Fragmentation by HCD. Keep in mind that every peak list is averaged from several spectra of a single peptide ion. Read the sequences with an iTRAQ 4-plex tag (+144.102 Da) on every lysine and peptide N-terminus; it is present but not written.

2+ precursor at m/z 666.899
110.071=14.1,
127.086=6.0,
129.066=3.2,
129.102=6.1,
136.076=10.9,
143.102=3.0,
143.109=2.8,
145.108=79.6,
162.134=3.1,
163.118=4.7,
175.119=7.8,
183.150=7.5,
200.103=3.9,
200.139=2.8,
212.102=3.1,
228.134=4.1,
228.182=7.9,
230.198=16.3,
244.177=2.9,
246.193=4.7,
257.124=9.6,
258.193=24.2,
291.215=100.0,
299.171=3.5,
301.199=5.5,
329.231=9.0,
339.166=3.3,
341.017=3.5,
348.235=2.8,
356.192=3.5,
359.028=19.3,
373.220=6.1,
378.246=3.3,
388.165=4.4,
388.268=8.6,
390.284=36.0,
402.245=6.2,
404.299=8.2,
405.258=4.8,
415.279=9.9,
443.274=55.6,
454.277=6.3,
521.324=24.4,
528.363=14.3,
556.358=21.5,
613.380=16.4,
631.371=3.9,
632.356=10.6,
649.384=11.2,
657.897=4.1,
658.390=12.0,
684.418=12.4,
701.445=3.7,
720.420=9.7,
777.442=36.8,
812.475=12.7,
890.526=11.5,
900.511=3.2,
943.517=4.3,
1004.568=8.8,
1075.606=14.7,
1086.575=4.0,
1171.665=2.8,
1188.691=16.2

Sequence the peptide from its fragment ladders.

The precursor ion at m/z 666.899 carries charge 2+, so its neutral mass is 1331.783 Da.

y ions: C-terminus first, starting mass water plus a proton (19.018):
y1 291.215: +272.197 = K(+144.10)
y2 390.284: +99.069 = V
y3 521.324: +131.040 = M
y4 649.384: +128.060 = Q
y5 720.420: +71.036 = A
y6 777.442: +57.022 = G
y7 890.526: +113.084 = L/I
y8 1004.568: +114.042 = N
y9 1075.606: +71.038 = A
Last y ion to MH+: 257.18 = L/I with the terminal +144.10

b-ion series, N-terminus onward, starting at 1.007 (a proton):
b1 258.193: +257.186 = L/I with the terminal +144.10
b2 329.231: +71.038 = A
b3 443.274: +114.043 = N
b4 556.358: +113.084 = L/I
b5 613.380: +57.022 = G
b6 684.418: +71.038 = A
b7 812.475: +128.057 = Q
b8 943.517: +131.042 = M
Beyond the last b ion, up to the whole peptide (MH+, less water): 371.26 = tentatively K(+144.10) + V, order unknown

Calculated mass 1331.784 Da; matched peptide LANLGAQMVK. Telling L from I takes more than these masses.

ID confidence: very high
Peak assignments: 291.215 is y1 | 390.284 is y2 | 521.324 is y3 | 649.384 is y4 | 720.420 is y5 | 777.442 is y6 | 890.526 is y7 | 1004.568 is y8 | 1075.606 is y9 | 258.193 is b1 | 329.231 is b2 | 443.274 is b3 | 556.358 is b4 | 613.380 is b5 | 684.418 is b6 | 812.475 is b7 | 943.517 is b8 | 631.371 is y4-H2O | 632.356 is y4-NH3 | 230.198 is a1 | 415.279 is a3 | 528.363 is a4 | 657.897 is parent-H2O²⁺ | 658.390 is parent-NH3²⁺ | 129.066 is internal GA | 200.103 is internal AQ | 200.139 is internal NL-CO | 228.134 is internal NL | 257.124 is internal GAQ | 299.171 is internal ANL | 356.192 is internal ANLG | 388.165 is internal GAQM | 145.108 is intact tag